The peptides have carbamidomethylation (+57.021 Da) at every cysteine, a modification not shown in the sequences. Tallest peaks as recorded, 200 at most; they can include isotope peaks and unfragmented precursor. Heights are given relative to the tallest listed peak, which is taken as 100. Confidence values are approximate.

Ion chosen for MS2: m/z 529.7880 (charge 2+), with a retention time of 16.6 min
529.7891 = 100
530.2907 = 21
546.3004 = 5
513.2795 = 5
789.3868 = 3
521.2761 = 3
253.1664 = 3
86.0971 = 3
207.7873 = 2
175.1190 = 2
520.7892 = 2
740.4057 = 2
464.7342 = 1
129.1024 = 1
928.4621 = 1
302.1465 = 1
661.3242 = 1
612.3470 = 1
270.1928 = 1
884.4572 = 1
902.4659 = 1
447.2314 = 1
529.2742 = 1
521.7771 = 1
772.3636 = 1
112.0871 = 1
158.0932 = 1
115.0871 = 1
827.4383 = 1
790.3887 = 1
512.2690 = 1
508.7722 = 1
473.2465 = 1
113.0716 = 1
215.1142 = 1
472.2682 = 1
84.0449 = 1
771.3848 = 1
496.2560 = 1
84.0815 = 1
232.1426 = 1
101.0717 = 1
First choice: LRQDVQSGR
ID confidence: 99%
Other possibilities: none
PTMs: none | Chemical formula: C42H75N17O15 | Monoisotopic mass: 1057.5629 Da | Precursor error: -1.3 ppm | Explained intensity: 95% | Backbone bonds with an ion: 8 of 8 | Stretches of unproven order: none
Peaks accounted for: 84.0449: immonium Q-NH3, 86.0971: immonium L/I, 101.0717: immonium Q, 112.0871: immonium R-NH3, 158.0932: y1-NH3, 175.1190: y1, 215.1142: y2-NH3, 232.1426: y2, 253.1664: b2-NH3, 270.1928: b2, 302.1465: y3-NH3, 447.2314: y4, 464.7342: y8-NH3++, 473.2465: y8++, 496.2560: b4-NH3, 513.2795: b4, 520.7892: p-H2O++, 521.2761: p-NH3++, 521.7771: p-NH3++ M+1, 529.7891: p++, 530.2907: p++ M+1, 546.3004: y5, 612.3470: b5, 661.3242: y6, 740.4057: b6, 772.3636: y7-NH3, 789.3868: y7, 790.3887: y7 M+1, 827.4383: b7, 884.4572: b8, 928.4621: y8-NH3

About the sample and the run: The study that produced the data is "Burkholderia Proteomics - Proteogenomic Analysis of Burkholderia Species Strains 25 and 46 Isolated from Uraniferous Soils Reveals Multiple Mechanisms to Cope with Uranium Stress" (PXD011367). The sample originates from Burkholderia sp. H5.7(2011). Sample details: strain: SRS-46; genome: SAMN08567954; material: cells; treatment: untreated (no uranium); dose: 0 µM uranium; time: 1 day; medium: 4 M medium with 0.04% yeast extract. Digestion: trypsin. Recorded on Q Exactive.